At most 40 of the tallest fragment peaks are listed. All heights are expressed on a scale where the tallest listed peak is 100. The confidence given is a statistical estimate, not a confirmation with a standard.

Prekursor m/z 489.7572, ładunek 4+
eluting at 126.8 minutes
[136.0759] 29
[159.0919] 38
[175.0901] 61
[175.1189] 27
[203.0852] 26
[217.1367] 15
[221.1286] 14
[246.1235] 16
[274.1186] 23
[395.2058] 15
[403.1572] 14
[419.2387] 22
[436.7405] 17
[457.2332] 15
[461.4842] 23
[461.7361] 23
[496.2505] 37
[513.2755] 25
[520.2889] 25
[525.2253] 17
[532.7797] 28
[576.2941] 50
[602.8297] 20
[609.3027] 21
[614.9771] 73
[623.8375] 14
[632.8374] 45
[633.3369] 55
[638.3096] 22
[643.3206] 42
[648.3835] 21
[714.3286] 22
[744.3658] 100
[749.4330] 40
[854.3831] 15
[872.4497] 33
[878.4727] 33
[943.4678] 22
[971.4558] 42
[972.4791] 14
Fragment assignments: 175.1189 is y1, 395.2058 is y3, 496.2505 is y4, 643.3206 is y5, 744.3658 is y6, 436.7405 is y7^2, 614.9771 is y16^3, 461.4842 is y16^4, 714.3286 is int(PVRMDD), 136.0759 is imm. Y, 461.7361 is y16^4+i
Potential peptides:
#1 IPVRMDDGTVKTFTGYR 0.90
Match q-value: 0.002 | Measured neutral mass: 1955.000 Da

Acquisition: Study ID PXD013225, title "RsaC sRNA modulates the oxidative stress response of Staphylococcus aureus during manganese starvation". Sample source (organism): Staphylococcus aureus. Sample details: material: cytoplasmic proteins; method: label-free nanoLC-MS/MS. Proteins were subjected to digestion with trypsin.